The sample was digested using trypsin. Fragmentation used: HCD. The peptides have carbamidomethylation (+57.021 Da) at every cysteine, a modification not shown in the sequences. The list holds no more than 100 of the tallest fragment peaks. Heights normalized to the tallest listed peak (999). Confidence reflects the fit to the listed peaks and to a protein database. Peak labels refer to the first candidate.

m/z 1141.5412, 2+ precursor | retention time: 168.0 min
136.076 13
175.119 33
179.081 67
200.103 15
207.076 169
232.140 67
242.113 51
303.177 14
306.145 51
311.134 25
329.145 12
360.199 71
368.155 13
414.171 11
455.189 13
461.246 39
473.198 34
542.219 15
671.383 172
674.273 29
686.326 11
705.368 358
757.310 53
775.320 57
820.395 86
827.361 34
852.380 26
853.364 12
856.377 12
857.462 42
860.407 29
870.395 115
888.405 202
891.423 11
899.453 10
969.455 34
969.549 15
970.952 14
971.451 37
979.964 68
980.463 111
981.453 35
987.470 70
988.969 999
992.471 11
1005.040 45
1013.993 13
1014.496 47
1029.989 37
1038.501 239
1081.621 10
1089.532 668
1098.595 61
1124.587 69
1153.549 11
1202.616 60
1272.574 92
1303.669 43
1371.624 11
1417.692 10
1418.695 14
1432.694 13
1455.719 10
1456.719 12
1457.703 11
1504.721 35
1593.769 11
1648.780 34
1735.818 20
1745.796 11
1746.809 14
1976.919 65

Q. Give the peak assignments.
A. 175.119 y1 +R, 232.140 y2 +G, 303.177 y3 +A, 360.199 y4 +G, 461.246 y5 +T, 705.368 y7 +PF, 820.395 y8 +D, 891.423 y9 +A, 992.471 y10 +T, 1089.532 y11 +P, 1202.616 y12 +L, 1303.669 y13 +T, 1648.780 y17, 1735.818 y18 +S, 1976.919 y21 +PGS, 988.969 y21²⁺, 1038.501 y22²⁺ +V, 207.076 b1 +(carb)-Y, 306.145 b2 +V, 979.964 y21-H2O²⁺, 980.463 y21-NH3²⁺, 1029.989 y22-NH3²⁺, 1272.574 b13-H2O, 179.081 a1, 242.113 int PGS, 329.145 int PGSS, 473.198 int PGSSGS, 136.076 imm. Y

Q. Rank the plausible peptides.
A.
1. (carb)-YVPGSSGSSNTLPTADPFTGAGR | very high, 99%